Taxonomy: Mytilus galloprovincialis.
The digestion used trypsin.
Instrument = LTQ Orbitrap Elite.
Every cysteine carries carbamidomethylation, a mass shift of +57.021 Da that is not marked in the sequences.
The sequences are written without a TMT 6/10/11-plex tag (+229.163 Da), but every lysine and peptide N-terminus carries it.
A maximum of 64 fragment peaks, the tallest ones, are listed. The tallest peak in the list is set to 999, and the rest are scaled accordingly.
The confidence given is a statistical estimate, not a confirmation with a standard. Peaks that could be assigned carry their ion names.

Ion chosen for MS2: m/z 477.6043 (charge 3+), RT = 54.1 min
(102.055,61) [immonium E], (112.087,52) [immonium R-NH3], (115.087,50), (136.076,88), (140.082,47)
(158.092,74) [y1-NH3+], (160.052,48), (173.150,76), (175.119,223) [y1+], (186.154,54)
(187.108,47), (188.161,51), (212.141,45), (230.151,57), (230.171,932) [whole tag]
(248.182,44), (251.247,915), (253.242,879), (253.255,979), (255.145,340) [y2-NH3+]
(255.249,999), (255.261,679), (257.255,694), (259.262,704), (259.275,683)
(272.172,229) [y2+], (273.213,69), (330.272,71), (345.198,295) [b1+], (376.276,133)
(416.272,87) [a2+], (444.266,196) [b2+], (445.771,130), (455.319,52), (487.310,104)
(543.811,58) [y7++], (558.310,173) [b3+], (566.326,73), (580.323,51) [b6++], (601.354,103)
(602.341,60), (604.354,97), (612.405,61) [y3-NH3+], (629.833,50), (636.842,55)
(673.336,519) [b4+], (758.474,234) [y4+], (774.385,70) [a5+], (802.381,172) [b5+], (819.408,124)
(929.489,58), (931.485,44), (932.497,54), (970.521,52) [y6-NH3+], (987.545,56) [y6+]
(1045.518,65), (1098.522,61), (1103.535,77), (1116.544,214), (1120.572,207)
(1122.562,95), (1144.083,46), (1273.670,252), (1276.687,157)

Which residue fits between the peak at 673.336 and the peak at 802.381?
A difference of 129.045 is observed; it matches glutamate (E), residue mass 129.043.

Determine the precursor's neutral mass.
M = (m/z − 1.00728) × 3 = 1429.791 Da.

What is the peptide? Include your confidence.
DVNDEKPR (confidence 99%)